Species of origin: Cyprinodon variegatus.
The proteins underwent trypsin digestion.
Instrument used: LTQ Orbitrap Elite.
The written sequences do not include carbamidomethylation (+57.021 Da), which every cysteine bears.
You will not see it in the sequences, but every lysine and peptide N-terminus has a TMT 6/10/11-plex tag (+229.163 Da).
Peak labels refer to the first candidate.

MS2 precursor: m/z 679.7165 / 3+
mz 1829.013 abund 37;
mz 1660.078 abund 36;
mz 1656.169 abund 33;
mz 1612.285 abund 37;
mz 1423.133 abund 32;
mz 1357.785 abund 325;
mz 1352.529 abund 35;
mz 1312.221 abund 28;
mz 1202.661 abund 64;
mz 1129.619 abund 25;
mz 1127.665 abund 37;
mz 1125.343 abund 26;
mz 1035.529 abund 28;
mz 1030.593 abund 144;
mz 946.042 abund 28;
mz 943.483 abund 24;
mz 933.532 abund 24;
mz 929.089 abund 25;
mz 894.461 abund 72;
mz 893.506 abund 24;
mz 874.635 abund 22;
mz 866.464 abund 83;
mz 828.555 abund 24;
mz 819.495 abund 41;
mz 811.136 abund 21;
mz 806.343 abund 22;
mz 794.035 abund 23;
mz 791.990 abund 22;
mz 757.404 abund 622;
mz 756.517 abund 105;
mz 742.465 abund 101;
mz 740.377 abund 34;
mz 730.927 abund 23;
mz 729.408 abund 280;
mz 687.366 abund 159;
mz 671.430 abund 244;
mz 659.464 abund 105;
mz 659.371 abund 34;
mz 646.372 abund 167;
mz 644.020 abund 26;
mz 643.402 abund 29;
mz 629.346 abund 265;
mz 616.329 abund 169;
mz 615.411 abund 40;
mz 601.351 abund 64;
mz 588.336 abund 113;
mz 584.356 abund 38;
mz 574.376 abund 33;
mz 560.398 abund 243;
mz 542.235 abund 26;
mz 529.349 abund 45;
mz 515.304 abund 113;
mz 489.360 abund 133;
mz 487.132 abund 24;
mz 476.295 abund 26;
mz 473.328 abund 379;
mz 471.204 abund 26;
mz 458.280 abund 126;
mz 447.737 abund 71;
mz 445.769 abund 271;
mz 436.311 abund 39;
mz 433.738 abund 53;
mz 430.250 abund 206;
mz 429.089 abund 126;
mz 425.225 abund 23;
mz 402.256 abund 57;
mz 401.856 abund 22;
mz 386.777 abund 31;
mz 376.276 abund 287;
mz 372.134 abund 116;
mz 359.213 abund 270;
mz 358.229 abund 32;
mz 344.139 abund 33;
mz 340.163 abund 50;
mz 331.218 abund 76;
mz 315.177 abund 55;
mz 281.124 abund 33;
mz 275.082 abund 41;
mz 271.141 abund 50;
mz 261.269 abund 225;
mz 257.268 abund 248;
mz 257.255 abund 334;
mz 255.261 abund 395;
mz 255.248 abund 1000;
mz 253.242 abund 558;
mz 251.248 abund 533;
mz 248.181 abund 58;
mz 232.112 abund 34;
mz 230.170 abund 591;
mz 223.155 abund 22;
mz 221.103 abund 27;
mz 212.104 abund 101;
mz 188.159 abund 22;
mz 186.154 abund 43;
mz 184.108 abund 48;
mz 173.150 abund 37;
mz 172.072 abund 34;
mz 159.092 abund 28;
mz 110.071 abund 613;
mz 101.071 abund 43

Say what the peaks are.
y1 +K at 376.276; y2 +L at 489.360; y3 +A at 560.398; y4 +V at 659.464; y5 +C at 819.495; y6 +N at 933.532; y7 +P at 1030.593; b1 +E at 359.213; b2 +V at 458.280; b3 +G at 515.304; b4 +N at 629.346; b5 +Q at 757.404; b6 +H at 894.461; b6++ at 447.737; b5-NH3 at 740.377; a1 at 331.218; a4 at 601.351; a5 at 729.408; a6 at 866.464; int. VGN at 271.141; int. PNC at 372.134; int. PNCV at 471.204; immonium Q at 101.071; immonium H at 110.071; tag ion at 230.170

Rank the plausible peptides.
EVGNQHLPNCVALK (confidence 99%)

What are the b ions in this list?
b1, b2, b3, b4, b5 and b6.

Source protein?
Paraoxonase (A0A3Q2CMZ6), residues 34 to 47.